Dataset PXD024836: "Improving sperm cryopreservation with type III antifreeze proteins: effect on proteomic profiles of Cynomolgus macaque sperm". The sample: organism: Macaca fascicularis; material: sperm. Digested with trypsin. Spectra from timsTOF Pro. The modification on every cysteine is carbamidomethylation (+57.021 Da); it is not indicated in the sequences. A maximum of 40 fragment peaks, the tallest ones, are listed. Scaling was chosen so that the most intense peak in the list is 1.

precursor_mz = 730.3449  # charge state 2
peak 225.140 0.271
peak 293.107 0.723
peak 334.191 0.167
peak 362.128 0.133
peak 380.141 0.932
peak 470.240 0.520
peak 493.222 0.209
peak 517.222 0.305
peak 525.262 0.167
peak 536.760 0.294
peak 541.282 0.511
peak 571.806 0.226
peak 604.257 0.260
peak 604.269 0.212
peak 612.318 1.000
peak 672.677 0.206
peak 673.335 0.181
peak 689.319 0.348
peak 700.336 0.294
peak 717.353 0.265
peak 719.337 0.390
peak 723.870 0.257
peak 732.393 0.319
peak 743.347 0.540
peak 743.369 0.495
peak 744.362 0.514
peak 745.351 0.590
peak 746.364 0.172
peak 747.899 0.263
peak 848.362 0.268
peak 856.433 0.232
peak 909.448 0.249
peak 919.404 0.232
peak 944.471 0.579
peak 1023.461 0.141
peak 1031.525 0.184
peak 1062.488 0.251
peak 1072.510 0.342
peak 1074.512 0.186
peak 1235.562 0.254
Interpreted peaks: 380.141 int YES, 470.240 y_4, 517.222 b_4, 536.760 y_10^2, 541.282 y_5, 604.257 b_5, 612.318 y_6, 717.353 b_6, 743.369 y_7, 856.433 y_8, 919.404 b_8, 1072.510 y_10, 1235.562 y_11
Top candidate: [-17.0265]-QLYESLMAAHASR, confident, 99%
Error: -11.8 ppm
Matched intensity: 41%
Backbone bonds with an ion: 8 of 12
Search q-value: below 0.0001
Residues whose order the peaks leave open: Q1-L2, H10-R13